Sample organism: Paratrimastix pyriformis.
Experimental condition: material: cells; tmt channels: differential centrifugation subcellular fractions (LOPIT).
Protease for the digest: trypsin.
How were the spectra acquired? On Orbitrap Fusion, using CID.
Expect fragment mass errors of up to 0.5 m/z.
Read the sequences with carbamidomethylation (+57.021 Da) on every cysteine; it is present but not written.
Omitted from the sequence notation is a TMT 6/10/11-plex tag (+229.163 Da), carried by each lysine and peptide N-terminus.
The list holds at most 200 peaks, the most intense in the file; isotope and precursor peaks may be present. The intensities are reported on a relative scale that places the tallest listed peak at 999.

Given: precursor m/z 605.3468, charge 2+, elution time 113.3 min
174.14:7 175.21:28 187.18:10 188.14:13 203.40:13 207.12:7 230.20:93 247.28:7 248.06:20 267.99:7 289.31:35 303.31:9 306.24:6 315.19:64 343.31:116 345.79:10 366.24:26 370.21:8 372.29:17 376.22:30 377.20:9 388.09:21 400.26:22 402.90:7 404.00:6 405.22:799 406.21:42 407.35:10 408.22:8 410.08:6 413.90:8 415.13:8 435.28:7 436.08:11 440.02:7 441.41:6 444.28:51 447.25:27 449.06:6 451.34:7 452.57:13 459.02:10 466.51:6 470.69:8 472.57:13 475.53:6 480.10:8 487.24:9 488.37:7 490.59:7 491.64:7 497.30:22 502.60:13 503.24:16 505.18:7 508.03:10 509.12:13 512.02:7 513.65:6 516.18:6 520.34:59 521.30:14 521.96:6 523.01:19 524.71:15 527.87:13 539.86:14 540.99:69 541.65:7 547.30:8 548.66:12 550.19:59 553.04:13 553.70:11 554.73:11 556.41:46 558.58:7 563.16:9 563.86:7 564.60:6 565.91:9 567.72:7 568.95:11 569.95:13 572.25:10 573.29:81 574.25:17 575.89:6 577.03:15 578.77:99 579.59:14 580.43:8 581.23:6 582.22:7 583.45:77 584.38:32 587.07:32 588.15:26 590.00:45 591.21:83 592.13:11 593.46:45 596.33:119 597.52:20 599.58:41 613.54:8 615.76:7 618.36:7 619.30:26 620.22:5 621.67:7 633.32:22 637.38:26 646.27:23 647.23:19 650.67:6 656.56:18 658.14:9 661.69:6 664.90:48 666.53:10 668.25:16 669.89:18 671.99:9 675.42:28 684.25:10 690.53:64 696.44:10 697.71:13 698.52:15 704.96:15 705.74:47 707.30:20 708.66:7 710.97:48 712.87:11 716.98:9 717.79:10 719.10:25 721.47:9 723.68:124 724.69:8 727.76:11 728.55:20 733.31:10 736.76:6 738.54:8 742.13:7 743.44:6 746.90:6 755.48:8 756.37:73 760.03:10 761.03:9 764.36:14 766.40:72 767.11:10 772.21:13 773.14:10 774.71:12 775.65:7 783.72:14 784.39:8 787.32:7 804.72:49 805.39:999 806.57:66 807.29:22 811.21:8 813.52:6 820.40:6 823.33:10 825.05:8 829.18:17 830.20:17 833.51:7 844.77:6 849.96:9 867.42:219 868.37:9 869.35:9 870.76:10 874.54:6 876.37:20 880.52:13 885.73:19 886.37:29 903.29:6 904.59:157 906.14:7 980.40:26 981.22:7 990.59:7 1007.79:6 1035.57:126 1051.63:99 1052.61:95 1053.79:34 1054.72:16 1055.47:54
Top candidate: ITFVDVMR
Confidence: near certain, 99%
PTMs: only the fixed ones
Molecular formula: C52[13C]4H93N12[15N]O14S
Calculated monoisotopic mass: 1208.6790 Da
Precursor error: +0.0 ppm
Intensity explained: 51%
Species: Paratrimastix pyriformis
Fragment assignments:
| m/z | ion |
|---|---|
| 175.21 | y1 +R |
| 405.22 | y3 +VM |
| 520.34 | y4 +D |
| 619.30 | y5 +V |
| 766.40 | y6 +F |
| 867.42 | y7 +T |
| 343.31 | b1 +I |
| 444.28 | b2 +T |
| 591.21 | b3 +F |
| 690.53 | b4 +V |
| 805.39 | b5 +D |
| 904.59 | b6 +V |
| 1035.57 | b7 +M |
| 573.29 | b3-H2O |
| 315.19 | a1 |
| 596.33 | p-H2O 2+ |
| 406.21 | y3 iso1 |
| 521.30 | y4 iso1 |
| 574.25 | b3-H2O iso1 |
| 592.13 | b3 iso1 |
| 620.22 | y5 iso1 |
| 806.57 | b5 iso1 |
| 868.37 | y7 iso1 |